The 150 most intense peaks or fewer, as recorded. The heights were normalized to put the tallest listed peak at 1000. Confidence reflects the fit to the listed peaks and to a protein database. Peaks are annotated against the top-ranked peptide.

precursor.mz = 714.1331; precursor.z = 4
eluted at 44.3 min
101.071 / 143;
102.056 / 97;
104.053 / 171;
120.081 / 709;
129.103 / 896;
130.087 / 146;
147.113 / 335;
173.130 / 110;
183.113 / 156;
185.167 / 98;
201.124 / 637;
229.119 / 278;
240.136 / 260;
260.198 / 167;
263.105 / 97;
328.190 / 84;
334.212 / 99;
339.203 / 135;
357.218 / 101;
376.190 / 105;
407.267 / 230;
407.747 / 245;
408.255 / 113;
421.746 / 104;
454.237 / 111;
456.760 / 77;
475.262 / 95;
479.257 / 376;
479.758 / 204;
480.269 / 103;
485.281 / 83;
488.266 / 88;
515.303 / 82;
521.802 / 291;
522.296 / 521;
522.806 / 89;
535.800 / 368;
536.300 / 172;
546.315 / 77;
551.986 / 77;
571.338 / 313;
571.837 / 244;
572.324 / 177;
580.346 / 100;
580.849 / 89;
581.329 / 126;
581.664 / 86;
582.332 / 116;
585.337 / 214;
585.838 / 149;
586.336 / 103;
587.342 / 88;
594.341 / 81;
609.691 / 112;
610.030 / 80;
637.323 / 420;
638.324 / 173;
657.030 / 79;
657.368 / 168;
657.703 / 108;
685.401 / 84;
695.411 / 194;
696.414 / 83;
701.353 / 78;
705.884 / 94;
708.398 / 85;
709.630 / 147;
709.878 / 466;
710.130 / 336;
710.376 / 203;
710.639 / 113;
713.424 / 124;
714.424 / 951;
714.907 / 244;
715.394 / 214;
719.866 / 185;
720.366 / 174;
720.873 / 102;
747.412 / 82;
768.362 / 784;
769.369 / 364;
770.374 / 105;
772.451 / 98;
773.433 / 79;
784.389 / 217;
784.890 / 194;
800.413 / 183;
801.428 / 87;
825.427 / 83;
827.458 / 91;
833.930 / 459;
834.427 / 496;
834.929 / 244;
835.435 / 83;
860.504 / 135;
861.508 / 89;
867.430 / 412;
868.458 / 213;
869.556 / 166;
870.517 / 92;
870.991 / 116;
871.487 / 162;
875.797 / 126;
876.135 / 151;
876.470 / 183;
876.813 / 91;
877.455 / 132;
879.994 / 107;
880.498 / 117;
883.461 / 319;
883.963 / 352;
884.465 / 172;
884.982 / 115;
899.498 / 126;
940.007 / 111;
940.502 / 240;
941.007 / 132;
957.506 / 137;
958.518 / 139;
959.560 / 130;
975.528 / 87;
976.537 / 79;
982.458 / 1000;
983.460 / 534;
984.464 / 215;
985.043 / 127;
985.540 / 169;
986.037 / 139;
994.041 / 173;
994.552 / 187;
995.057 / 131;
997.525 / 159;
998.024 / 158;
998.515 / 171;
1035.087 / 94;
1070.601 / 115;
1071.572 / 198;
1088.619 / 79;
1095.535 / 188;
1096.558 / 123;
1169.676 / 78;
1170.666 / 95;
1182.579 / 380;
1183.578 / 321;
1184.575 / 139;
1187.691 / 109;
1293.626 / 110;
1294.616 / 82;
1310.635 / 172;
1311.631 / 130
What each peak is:
m/z 147.113: y1 +K
m/z 260.198: y2 +L
m/z 407.267: y3 +F
m/z 522.296: y4 +D
m/z 637.323: y5 +D
m/z 768.362: y6 +M
m/z 867.430: y7 +V
m/z 982.458: y8 +D
m/z 1095.535: y9 +I
m/z 1182.579: y10 +S
m/z 1310.635: y11 +Q
m/z 719.866: y12 2+ +K
m/z 784.389: y13 2+ +E
m/z 833.930: y14 2+ +V
m/z 883.461: y15 2+ +V
m/z 940.007: y16 2+ +L
m/z 997.525: y17 2+ +D
m/z 875.797: y22 3+
m/z 229.119: b2 +EV
m/z 357.218: b3 +K
m/z 860.504: b7
m/z 975.528: b8 +D
m/z 488.266: b8 2+
m/z 1088.619: b9 +L
m/z 1187.691: b10 +V
m/z 594.341: b10 2+
m/z 708.398: b12 2+ +VE
m/z 772.451: b13 2+ +K
m/z 515.303: b13 3+
m/z 879.994: b15 2+ +QS
m/z 994.041: b17 2+ +ID
m/z 129.103: y1-H2O
m/z 130.087: y1-NH3
m/z 1293.626: y11-NH3
m/z 825.427: y14-NH3 2+
m/z 339.203: b3-H2O
m/z 454.237: b4-H2O
m/z 695.411: b6-H2O
m/z 421.746: b7-H2O 2+
m/z 957.506: b8-H2O
m/z 479.257: b8-H2O 2+
m/z 1070.601: b9-H2O
m/z 1071.572: b9-NH3
m/z 535.800: b9-H2O 2+
m/z 1169.676: b10-H2O
m/z 1170.666: b10-NH3
m/z 585.337: b10-H2O 2+
m/z 827.458: b14-H2O 2+
m/z 870.991: b15-H2O 2+
m/z 871.487: b15-NH3 2+
m/z 985.043: b17-H2O 2+
m/z 985.540: b17-NH3 2+
m/z 1035.087: b18-NH3 2+
m/z 102.056: a1
m/z 201.124: a2
m/z 709.630: prec-H2O 4+
m/z 709.878: prec-NH3 4+
m/z 263.105: internal FD
m/z 328.190: internal DLV
m/z 376.190: internal IFD
m/z 475.262: internal FDLV
m/z 101.071: immonium Q
m/z 104.053: immonium M
m/z 120.081: immonium F
m/z 479.758: b8-H2O 2+ isotope
m/z 536.300: b9-H2O 2+ isotope
m/z 585.838: b10-H2O 2+ isotope
m/z 586.336: b10-H2O 2+ 2nd isotope
m/z 638.324: y5 isotope
m/z 696.414: b6-H2O isotope
m/z 710.130: prec-NH3 4+ isotope
m/z 710.376: prec-NH3 4+ 2nd isotope
m/z 720.366: y12 2+ isotope
m/z 720.873: y12 2+ 2nd isotope
m/z 769.369: y6 isotope
m/z 770.374: y6 2nd isotope
m/z 784.890: y13 2+ isotope
m/z 834.427: y14 2+ isotope
m/z 834.929: y14 2+ 2nd isotope
m/z 835.435: y14 2+ 3rd isotope
m/z 861.508: b7 isotope
m/z 876.135: y22 3+ isotope
m/z 876.470: y22 3+ 2nd isotope
m/z 880.498: b15 2+ isotope
m/z 883.963: y15 2+ isotope
m/z 884.465: y15 2+ 2nd isotope
m/z 940.502: y16 2+ isotope
m/z 941.007: y16 2+ 2nd isotope
m/z 958.518: b8-H2O isotope
m/z 976.537: b8 isotope
m/z 983.460: y8 isotope
m/z 984.464: y8 2nd isotope
m/z 986.037: b17-NH3 2+ isotope
m/z 998.024: y17 2+ isotope
m/z 1183.578: y10 isotope
m/z 1184.575: y10 2nd isotope
m/z 1311.631: y11 isotope
Match: EVKDKIFDLVVEKQSIDVMDDFLK
How sure: firm, 99%
Next best: none close
PTMs: none
Elemental formula: C129H209N29O41S
Theoretical neutral mass: 2852.4881 Da
Precursor error: +5.3 ppm
Share of listed intensity explained: 73%
Bond coverage: 19 of 23
Protein: Uncharacterized protein (SAMN02745219_03056, A0A1M6L4V5)
Location: 71-94
Precursor neutral mass: 2852.503 Da
Order not shown by the fragments: E1-V2, D4-F7

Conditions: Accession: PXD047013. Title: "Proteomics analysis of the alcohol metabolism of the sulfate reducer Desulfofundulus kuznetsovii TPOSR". Species: Desulfofundulus sp. TPOSR. Sample details: strain: TPOSR (DSM 110707); genome: GCF_011393055.1; material: cells; treatment: lactate (20 mM) as electron donor; time: mid-exponential phase. Cleaved with trypsin. Note that the data were acquired on Orbitrap Exploris 480 with HCD fragmentation.